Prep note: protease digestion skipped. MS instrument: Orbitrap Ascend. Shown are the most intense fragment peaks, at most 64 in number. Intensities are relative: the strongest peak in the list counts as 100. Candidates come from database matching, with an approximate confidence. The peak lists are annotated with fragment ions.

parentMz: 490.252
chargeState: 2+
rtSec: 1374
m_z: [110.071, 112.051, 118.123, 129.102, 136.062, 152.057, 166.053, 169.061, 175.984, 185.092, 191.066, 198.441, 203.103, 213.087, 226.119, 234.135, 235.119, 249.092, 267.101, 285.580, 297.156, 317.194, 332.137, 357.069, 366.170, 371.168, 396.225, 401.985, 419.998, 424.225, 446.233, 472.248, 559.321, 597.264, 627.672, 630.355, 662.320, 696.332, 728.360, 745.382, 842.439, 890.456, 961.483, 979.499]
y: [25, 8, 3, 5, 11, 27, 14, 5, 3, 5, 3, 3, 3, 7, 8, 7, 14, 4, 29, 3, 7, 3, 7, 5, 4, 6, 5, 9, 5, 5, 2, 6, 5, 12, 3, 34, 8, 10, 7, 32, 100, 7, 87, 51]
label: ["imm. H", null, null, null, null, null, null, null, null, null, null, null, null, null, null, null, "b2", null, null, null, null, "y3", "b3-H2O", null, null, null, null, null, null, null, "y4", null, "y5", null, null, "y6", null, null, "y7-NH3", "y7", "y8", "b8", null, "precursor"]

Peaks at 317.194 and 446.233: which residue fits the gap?
The match is glutamate (E): gap 129.039, residue mass 129.043.

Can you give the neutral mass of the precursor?
Multiplying (m/z − 1.00728) by 2 gives a neutral mass of 978.489 Da.

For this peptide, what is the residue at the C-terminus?
Alanine, written A.

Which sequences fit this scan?
HPDALERAA [99%]

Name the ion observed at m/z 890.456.
m/z 890.456 corresponds to b8, i.e. the first 8 residues (HPDALERA), charge 1+.

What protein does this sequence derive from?
POLG alternative reading frame (POLGARF, A0A3B3IS91), residues 94 to 102.

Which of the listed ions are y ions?
y3, y4, y5, y6, y7 and y8.

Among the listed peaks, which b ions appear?
b2 and b8.